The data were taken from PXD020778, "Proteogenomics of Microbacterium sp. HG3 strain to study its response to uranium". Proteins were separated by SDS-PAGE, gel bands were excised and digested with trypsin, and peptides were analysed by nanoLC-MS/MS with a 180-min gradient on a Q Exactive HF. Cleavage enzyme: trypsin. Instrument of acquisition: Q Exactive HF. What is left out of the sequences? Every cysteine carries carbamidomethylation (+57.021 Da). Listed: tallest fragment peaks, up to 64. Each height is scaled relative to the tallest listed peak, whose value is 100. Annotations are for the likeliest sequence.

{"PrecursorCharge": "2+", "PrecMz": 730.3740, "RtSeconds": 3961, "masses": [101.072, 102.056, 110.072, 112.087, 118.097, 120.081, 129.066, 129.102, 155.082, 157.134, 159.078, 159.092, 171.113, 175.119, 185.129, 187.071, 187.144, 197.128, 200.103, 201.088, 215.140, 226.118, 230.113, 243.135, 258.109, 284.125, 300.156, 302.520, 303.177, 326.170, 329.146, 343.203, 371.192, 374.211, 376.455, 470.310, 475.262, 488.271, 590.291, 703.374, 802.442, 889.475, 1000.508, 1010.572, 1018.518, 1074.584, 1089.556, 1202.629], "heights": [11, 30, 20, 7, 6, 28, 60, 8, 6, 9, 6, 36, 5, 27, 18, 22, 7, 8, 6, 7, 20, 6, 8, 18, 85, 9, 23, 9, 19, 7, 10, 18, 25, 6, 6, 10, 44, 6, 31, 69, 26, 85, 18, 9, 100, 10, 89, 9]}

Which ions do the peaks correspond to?
a2+ 101.072 | Imm-E 102.056 | Imm-R-NH3 112.087 | b2+ 129.066 | internal LA-CO 157.134 | internal GE-CO 159.078 | y1+ 175.119 | internal LA 185.129 | internal GE 187.071 | internal AAG 200.103 | internal AE 201.088 | internal EL-CO 215.140 | a3+ 230.113 | internal EL 243.135 | b3+ 258.109 | internal GEL 300.156 | y3+ 303.177 | b4+ 371.192 | y4+ 374.211 | y5+ 475.262 | y6+ 590.291 | y7+ 703.374 | y8+ 802.442 | y9+ 889.475 | y10-H2O+ 1000.508 | y10+ 1018.518 | y11+ 1089.556 | y12+ 1202.629

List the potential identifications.
AGELAESVLDTAAGR
Assignment confidence: very strong